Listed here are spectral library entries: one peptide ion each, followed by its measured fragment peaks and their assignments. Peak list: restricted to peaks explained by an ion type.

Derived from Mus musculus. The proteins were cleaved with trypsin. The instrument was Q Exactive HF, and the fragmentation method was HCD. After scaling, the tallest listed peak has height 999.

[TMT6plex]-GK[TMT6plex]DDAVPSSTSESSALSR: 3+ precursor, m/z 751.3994
157.097 <174> "int. PS-28"
158.092 <117> "y1-17"
167.082 <85> "int. PS-18"
175.119 <338> "y1"
185.092 <156> "int. PS"
230.170 <499> "intact tag"
245.125 <181> "y2-17"
262.151 <103> "y2"
380.242 <206> "b3^2"
437.755 <999> "b4^2"
473.273 <239> "b5^2"
522.808 <108> "b6^2"
523.309 <127> "b6^2+i"
533.303 <80> "y5"
620.336 <306> "y6"
749.379 <100> "y7"
836.411 <123> "y8"
874.504 <427> "b4"
937.456 <85> "y9"
945.541 <258> "b5"
1016.616 <113> "a6"
1024.492 <167> "y10"
1044.613 <95> "b6"
1111.523 <203> "y11"
1190.566 <96> "y12-18"
1208.575 <529> "y12"
1209.578 <587> "y12+i"
1378.678 <129> "y14"
1379.684 <132> "y14+i"
Certainty: secure

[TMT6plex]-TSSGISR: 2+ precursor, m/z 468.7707
158.093 <432> "y1-17"
175.119 <812> "y1"
230.170 <411> "intact tag"
245.125 <353> "y2-17"
262.151 <114> "y2"
303.223 <83> "a1"
331.217 <127> "b1"
345.177 <86> "int. SSGI"
418.250 <89> "b2"
459.765 <74> "parent-18^2"
505.282 <221> "b3"
519.289 <88> "y5"
534.309 <134> "a4"
544.293 <90> "b4-18"
562.304 <999> "b4"
606.320 <182> "y6"
647.393 <307> "a5"
675.388 <193> "b5"
Certainty: secure

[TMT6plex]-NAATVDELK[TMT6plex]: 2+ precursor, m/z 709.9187
230.170 <999> "intact tag"
316.218 <164> "a1"
344.213 <482> "b1"
376.276 <404> "y1"
387.255 <206> "a2"
415.250 <390> "b2"
458.292 <78> "a3"
486.288 <306> "b3"
489.360 <222> "y2"
559.340 <54> "a4"
569.325 <61> "b4-18"
587.335 <297> "b4"
600.391 <44> "y3-18"
618.403 <279> "y3"
658.410 <46> "a5"
668.394 <64> "b5-18"
686.403 <85> "b5"
733.430 <164> "y4"
801.431 <354> "b6"
832.498 <87> "y5"
902.477 <38> "a7"
930.474 <156> "b7"
933.546 <92> "y6"
1004.584 <69> "y7"
1043.556 <47> "b8"
1075.619 <48> "y8"
Certainty: secure